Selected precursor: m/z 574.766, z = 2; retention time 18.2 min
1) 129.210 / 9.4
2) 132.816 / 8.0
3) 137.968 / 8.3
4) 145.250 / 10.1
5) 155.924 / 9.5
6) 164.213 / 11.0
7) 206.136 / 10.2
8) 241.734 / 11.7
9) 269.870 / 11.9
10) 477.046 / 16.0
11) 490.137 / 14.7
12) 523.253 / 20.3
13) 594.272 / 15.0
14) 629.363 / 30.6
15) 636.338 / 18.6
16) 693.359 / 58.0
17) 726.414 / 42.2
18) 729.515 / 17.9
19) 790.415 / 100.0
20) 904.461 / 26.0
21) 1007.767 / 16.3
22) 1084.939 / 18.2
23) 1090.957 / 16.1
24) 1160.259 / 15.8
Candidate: EDNPGIM(+15.99)AASK - near certain
PTMs: oxidation on M7
Formula: C46H77N13O19S
Monoisotopic mass: 1147.5179 Da
Organism: Staphylococcus aureus
Measured neutral mass: 1147.517 Da
Assigned peaks: y5 = 523.253 | y7-CH4SO = 629.363 | y6 = 636.338 | y7 = 693.359 | y8-CH4SO = 726.414 | y8 = 790.415 | y9 = 904.461

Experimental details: The sample was obtained from Staphylococcus aureus. The sample: extract: insoluble protein fraction, trypsin digest. The proteins were cleaved with trypsin. Spectra from Q Exactive.